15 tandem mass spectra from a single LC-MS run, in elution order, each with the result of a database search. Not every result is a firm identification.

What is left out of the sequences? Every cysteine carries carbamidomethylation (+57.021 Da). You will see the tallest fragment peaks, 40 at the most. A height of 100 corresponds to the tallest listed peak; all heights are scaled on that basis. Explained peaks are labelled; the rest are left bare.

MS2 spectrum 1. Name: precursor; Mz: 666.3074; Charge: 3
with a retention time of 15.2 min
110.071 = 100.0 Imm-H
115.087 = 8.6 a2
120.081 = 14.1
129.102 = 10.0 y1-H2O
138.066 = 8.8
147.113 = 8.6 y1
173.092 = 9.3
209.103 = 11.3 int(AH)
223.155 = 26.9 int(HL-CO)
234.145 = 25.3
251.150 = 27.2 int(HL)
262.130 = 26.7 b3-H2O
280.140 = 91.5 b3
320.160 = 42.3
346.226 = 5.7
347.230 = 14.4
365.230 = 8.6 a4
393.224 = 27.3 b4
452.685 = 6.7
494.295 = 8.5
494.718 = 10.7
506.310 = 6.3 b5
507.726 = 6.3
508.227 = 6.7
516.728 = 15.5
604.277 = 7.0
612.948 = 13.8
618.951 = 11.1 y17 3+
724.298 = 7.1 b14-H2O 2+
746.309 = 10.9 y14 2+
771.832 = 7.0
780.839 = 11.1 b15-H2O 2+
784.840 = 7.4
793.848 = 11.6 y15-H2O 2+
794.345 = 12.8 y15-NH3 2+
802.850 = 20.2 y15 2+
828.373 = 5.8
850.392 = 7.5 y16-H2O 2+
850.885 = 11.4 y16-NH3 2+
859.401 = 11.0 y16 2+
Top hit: AAHLLGGETDHSHTLQSGK + a calcium ion in place of two protons (+37.947 Da) (site open), 40%

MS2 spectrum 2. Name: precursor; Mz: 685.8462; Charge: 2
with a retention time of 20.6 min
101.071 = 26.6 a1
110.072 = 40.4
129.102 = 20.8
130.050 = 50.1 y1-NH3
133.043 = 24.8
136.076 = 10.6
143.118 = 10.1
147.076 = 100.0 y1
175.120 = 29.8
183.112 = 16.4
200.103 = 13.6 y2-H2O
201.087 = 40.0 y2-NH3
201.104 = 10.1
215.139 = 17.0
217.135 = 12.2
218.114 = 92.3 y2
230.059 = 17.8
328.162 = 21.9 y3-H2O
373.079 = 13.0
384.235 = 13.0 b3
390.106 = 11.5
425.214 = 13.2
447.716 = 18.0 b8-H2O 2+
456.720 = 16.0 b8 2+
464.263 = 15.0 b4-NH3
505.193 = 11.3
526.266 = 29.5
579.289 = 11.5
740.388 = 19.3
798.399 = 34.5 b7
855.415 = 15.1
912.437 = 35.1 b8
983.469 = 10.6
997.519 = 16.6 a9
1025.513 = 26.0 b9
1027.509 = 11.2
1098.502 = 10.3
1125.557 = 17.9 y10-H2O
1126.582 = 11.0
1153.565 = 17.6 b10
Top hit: QVRPMADNLQAQ, 99%

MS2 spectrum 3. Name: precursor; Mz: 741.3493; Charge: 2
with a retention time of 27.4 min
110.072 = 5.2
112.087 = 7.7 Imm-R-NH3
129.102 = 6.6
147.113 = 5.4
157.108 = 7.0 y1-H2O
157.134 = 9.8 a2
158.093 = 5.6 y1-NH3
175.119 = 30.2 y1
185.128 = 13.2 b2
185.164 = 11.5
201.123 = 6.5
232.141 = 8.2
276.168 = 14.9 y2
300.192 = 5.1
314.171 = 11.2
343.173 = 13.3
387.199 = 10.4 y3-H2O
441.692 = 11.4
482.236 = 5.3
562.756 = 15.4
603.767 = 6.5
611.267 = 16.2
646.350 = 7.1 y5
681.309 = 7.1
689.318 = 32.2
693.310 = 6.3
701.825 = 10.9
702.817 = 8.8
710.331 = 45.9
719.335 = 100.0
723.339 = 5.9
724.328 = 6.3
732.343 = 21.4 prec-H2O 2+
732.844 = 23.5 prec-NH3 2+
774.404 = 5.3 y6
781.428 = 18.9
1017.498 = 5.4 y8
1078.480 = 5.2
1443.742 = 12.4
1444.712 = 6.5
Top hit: IAELENQLQETR + a calcium ion in place of two protons (+37.947 Da) (site open), 90%

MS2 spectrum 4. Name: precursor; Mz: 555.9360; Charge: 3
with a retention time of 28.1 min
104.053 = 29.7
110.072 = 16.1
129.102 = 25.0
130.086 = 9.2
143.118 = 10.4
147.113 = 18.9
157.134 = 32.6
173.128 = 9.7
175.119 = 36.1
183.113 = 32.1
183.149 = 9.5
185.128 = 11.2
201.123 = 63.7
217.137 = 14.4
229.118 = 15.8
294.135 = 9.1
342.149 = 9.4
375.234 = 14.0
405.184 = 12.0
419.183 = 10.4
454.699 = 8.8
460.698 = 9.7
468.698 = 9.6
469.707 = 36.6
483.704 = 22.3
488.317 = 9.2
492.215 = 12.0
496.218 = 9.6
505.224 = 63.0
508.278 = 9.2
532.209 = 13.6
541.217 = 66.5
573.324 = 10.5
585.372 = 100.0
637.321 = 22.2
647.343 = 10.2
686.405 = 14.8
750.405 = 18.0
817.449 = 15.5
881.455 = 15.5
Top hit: unassigned

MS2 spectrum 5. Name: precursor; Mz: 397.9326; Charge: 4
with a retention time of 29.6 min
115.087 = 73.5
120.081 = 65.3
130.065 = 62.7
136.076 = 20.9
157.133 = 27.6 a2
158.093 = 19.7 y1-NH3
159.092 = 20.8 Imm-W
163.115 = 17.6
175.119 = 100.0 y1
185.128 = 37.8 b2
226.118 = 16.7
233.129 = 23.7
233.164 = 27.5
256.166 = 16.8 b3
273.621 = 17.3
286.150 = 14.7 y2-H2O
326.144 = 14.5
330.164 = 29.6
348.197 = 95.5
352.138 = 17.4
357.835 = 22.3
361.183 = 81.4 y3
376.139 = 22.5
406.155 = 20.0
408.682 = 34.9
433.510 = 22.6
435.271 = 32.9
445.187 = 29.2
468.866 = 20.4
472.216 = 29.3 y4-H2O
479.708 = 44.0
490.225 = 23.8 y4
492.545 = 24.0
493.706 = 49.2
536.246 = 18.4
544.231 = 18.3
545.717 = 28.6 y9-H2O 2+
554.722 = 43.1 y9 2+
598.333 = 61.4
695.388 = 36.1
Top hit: LAAPQPAEPWEGER plus a calcium ion in place of two protons (+37.947 Da), site not determined, 40%

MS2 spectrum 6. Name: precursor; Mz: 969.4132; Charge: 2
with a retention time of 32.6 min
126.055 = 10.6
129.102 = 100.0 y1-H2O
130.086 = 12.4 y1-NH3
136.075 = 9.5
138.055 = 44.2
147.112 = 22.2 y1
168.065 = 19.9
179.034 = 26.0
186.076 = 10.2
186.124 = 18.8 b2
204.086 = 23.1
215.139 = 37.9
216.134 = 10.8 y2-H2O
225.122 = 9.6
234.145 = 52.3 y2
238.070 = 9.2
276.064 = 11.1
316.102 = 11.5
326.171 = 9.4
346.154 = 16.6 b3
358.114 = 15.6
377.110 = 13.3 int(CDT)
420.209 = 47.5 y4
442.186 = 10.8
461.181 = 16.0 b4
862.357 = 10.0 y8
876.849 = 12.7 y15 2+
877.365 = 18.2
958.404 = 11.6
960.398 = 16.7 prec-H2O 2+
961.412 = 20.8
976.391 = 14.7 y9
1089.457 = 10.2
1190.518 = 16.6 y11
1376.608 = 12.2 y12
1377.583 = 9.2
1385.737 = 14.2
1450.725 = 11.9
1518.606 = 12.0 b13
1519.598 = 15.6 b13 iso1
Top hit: GKCDTWTINSFADGESK + a sodium ion in place of a proton (+21.982 Da) (site open), 90%

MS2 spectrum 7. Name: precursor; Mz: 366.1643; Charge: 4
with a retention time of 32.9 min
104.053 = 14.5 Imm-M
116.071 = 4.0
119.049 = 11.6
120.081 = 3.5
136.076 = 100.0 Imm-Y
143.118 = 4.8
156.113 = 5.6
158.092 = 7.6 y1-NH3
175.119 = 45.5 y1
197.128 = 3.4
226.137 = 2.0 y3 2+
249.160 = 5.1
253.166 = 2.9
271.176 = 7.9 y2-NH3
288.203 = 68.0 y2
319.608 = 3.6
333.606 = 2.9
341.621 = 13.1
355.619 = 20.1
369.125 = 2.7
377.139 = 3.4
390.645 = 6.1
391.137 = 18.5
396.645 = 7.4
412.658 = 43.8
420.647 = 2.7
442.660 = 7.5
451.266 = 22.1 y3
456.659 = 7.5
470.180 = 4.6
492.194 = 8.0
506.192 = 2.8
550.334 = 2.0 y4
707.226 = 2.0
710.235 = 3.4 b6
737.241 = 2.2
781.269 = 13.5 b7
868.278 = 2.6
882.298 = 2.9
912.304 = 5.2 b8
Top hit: TQESPEAMVYLR plus a calcium ion in place of two protons (+37.947 Da), site not determined, 90%

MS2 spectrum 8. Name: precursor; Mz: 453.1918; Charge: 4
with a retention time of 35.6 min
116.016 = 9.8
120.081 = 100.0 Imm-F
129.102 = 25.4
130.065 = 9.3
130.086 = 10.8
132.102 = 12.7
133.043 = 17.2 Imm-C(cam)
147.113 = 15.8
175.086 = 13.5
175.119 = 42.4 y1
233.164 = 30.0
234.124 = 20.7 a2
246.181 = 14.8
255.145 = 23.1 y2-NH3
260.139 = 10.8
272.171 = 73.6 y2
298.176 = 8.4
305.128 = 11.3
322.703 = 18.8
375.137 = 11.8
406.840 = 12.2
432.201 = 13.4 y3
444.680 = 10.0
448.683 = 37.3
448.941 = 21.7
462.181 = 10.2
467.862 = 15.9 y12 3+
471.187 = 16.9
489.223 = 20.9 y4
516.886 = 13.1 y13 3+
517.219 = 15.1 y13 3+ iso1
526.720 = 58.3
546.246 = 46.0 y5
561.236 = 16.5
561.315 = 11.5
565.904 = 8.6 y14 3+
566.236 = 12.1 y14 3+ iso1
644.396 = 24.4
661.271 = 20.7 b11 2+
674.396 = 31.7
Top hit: NFFVCAFKPDGGCPR + a calcium ion in place of two protons (+37.947 Da) (site open), 90%

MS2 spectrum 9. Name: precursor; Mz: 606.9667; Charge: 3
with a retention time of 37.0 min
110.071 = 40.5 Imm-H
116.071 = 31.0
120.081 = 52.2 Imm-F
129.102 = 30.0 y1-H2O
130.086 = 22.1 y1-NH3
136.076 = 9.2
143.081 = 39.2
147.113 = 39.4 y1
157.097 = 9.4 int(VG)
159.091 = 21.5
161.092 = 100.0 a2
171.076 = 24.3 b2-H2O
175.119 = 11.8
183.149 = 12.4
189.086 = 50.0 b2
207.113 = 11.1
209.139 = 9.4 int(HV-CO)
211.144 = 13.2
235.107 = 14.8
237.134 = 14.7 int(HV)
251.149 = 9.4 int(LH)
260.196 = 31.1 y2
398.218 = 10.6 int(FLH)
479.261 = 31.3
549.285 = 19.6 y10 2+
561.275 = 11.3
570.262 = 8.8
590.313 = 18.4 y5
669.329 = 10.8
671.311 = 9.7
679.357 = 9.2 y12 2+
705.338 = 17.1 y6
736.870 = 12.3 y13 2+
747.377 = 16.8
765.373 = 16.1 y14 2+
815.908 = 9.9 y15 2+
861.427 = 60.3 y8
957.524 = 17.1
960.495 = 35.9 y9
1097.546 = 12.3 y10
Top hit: TSTGN[Deamidated]FLHVGVDSNELK, 98%

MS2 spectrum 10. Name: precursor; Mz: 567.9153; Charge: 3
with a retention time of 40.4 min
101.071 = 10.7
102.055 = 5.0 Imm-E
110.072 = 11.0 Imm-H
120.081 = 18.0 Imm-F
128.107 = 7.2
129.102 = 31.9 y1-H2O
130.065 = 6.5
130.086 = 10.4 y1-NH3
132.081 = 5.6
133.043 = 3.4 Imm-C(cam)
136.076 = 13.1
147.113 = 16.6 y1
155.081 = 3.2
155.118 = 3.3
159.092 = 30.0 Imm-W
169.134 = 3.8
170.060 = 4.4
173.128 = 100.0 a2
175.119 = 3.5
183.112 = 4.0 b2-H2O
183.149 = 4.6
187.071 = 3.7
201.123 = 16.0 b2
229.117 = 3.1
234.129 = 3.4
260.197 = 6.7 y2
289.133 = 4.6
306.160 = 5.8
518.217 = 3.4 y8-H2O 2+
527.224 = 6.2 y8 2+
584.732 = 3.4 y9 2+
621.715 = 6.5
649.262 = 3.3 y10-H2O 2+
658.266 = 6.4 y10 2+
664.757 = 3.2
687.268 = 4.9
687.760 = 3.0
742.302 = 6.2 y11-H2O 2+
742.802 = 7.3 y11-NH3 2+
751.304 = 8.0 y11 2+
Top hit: TVWFDCDLTHEIK with a potassium ion in place of a proton (+37.956 Da) (unlocalised), 90%

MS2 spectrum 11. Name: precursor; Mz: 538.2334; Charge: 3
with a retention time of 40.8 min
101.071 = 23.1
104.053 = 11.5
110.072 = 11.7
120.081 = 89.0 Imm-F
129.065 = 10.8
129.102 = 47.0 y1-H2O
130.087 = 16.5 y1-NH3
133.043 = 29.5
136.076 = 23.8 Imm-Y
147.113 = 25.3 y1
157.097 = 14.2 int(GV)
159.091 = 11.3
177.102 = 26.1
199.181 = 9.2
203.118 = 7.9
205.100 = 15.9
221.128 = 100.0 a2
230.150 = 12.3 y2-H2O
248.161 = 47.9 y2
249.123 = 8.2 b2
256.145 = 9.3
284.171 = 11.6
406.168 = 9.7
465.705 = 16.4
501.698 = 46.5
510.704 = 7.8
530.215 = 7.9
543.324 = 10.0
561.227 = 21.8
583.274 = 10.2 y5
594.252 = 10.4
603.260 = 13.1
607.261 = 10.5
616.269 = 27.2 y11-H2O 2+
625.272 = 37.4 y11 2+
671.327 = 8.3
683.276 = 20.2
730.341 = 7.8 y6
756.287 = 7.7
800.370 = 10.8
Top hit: TFDPEGVVFYGDTK, carrying a calcium ion in place of two protons (+37.947 Da) at an undetermined site, 40%

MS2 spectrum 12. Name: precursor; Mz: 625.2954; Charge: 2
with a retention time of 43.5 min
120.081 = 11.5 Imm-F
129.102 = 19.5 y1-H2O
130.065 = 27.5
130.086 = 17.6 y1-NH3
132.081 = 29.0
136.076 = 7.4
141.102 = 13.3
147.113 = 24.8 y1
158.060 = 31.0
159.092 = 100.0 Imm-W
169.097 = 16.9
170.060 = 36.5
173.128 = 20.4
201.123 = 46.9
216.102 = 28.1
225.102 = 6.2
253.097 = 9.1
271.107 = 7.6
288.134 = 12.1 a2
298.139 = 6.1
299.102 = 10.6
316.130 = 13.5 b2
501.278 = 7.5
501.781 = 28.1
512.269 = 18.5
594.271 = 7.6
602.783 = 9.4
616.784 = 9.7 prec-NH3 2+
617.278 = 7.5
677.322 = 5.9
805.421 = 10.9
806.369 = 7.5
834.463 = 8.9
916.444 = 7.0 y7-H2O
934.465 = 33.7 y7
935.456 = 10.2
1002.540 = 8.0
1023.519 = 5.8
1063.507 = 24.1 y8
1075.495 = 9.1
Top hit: WEEFFQTLK + a sodium ion in place of a proton (+21.982 Da) (site open), 40%

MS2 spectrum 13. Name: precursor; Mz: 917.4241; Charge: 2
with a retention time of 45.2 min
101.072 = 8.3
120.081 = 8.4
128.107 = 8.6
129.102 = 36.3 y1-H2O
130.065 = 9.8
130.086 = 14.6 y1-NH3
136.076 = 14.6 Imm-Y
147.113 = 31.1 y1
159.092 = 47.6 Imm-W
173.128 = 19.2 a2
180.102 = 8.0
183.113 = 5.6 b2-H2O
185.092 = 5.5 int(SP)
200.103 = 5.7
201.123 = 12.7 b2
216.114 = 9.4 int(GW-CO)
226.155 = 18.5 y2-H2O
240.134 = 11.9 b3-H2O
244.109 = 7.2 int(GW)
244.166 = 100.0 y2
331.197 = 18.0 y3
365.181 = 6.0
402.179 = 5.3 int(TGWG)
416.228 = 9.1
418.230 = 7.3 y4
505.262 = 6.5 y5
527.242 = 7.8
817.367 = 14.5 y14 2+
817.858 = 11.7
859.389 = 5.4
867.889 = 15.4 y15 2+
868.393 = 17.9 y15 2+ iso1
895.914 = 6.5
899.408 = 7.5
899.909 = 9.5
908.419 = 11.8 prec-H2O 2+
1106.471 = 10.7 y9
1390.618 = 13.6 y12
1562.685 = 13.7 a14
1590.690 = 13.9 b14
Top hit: VTGWGNLYETWSSSPK plus a sodium ion in place of a proton (+21.982 Da), site not determined, 90%

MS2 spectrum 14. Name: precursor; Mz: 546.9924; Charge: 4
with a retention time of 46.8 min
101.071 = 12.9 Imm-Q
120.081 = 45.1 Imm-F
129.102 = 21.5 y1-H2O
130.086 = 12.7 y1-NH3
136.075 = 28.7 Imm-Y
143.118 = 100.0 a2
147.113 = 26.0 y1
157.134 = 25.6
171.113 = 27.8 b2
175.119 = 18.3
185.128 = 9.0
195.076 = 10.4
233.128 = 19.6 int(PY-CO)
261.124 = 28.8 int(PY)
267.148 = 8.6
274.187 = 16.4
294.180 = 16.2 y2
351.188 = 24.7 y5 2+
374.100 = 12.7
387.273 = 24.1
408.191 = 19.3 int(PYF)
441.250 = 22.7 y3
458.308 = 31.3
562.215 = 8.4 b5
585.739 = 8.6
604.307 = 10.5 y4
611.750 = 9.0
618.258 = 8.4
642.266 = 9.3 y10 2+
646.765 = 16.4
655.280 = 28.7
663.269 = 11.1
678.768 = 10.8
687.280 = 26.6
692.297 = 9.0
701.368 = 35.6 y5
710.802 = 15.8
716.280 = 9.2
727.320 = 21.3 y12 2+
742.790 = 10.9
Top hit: GLEM[Oxidation]DAVAVTEEGQPYFFK, carrying a potassium ion in place of a proton (+37.956 Da) at an undetermined site, 90%

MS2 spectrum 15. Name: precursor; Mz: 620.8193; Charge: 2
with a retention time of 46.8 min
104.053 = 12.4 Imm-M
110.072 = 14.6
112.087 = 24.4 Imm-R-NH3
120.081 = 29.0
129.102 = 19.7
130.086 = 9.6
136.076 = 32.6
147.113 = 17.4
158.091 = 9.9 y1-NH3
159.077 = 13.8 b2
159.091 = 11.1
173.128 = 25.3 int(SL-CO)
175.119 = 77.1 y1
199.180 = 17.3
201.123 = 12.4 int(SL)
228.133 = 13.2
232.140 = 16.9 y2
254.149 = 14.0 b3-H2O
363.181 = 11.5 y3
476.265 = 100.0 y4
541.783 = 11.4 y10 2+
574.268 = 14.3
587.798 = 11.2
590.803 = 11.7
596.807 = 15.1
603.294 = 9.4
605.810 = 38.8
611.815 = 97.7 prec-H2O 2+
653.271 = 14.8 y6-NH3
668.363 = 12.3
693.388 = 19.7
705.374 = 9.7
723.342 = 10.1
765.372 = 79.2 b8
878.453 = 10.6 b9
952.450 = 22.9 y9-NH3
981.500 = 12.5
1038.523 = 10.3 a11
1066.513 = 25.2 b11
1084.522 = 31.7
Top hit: ASLSVLGDLMGR, carrying a sodium ion in place of a proton (+21.982 Da) at an undetermined site, 30%

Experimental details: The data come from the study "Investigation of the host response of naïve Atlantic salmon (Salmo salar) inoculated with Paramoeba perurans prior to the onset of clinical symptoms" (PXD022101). Sample: Salmo salar. Experimental condition: material: blood serum. Proteolysis was carried out with trypsin. Fragmentation by HCD; spectra measured on Q Exactive.